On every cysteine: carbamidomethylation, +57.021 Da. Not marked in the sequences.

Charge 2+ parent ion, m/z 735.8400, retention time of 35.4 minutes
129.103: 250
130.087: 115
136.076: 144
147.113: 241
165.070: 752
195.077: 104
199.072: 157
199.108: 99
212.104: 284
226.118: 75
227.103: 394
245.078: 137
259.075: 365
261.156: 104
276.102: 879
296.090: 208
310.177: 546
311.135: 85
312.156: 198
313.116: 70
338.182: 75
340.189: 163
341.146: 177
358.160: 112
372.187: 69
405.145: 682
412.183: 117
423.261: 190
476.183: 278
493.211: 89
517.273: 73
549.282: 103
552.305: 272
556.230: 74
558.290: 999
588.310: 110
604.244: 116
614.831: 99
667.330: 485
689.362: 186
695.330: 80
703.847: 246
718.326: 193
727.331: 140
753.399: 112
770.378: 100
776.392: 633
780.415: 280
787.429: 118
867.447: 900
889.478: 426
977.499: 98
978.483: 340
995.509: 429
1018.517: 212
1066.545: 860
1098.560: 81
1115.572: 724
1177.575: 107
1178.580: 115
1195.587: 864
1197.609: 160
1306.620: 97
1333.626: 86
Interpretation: M(ox)QEAQSIDEIYK
Assignment confidence: secure
Mods: oxidation on M1
Formula: C62H99N15O24S
Calculated mass: 1469.6708 Da
Error: -3.6 ppm
Cleavages seen: 10 of 11
Protein: COP9 signalosome complex subunit 5 (COPS5, Q92905)
Species: Homo sapiens
Residues whose order the peaks leave open: M1-Q2
Ions assigned: 867.45 y7; 276.10 b2; 1195.59 y10; 1066.55 y9; 405.15 b3; 310.18 y2; 667.33 y5; 995.51 y8; 259.08 b2-NH3; 978.48 y8-NH3; 212.10 b2-CH4SO; 780.42 y6; 476.18 b4; 552.31 y4; 129.10 y1-H2O; 703.85 precursor-CH4SO²⁺; 147.11 y1; 423.26 y3; 341.15 b3-CH4SO; 136.08 immonium Y; 727.33 precursor-NH3²⁺; 245.08 int(DE); 412.18 b4-CH4SO; 604.24 b5; 1178.58 y10-H2O+i; 130.09 y1-NH3; 358.16 int(IDE); 1177.58 y10-H2O; 977.50 y8-H2O; 1306.62 y11-NH3

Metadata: Taxonomy: Homo sapiens. The method of fragmentation was HCD.